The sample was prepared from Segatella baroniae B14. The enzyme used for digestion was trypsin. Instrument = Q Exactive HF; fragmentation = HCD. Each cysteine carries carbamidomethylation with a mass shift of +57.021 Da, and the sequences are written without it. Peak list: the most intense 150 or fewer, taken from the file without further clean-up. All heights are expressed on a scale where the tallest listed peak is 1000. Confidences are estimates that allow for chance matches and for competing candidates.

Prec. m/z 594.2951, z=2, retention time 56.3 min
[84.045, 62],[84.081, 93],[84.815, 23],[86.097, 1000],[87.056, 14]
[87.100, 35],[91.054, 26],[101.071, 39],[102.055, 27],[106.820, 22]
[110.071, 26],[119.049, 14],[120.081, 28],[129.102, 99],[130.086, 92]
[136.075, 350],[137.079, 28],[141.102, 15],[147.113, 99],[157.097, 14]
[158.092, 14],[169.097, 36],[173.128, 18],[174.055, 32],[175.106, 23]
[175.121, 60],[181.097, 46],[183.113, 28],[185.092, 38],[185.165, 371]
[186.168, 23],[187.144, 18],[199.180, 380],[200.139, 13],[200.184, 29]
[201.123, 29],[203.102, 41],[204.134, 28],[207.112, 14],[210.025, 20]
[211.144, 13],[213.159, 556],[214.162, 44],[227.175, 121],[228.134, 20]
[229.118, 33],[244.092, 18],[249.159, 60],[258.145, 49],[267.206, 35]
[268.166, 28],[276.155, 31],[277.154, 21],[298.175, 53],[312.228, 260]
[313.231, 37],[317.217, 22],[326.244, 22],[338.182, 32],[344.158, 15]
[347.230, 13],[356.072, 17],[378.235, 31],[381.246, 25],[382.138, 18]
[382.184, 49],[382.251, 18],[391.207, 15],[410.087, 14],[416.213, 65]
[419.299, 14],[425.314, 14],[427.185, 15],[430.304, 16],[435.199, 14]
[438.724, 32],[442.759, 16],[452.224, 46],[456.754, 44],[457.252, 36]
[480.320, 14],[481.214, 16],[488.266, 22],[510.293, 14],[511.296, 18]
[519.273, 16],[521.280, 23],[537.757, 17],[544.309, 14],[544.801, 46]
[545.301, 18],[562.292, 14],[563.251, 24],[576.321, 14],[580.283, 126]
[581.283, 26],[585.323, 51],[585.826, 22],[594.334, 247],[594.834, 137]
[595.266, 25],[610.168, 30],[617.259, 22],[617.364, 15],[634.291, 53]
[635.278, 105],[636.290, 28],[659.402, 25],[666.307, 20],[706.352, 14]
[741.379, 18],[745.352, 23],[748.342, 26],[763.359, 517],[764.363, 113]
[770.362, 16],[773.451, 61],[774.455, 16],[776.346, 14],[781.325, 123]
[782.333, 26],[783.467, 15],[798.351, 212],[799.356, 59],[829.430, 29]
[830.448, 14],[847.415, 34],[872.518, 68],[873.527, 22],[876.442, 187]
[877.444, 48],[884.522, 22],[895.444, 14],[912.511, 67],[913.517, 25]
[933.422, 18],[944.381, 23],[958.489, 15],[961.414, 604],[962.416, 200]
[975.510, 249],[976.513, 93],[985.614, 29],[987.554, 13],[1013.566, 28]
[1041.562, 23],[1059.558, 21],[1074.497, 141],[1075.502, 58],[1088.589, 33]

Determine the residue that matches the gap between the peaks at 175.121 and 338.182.
For a gap of 163.061, the match is tyrosine (Y), with residue mass 163.063.

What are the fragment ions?
175.121: y1+ +R, 338.182: y2+ +Y, 452.224: y3+ +N, 580.283: y4+ +Q, 798.351: y5+ +W(diox), 961.414: y6+ +Y, 481.214: y6++, 1074.497: y7+ +L, 537.757: y7++, 227.175: b2+ +IL, 158.092: y1-NH3+, 435.199: y3-NH3+, 563.251: y4-NH3+, 781.325: y5-NH3+, 944.381: y6-NH3+, 199.180: a2+, 249.159: internal LY-CO, 277.154: internal LY, 382.138: internal YW(diox), 84.045: immonium Q-NH3, 86.097: immonium L/I, 87.056: immonium N, 101.071: immonium Q, 136.075: immonium Y, 87.100: immonium L/I 13C, 137.079: immonium Y 13C, 200.184: a2+ 13C, 581.283: y4+ 13C, 782.333: y5-NH3+ 13C, 799.356: y5+ 13C, 962.416: y6+ 13C, 1075.502: y7+ 13C

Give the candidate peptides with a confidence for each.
{"ILYW(diox)QNYR": "90%"}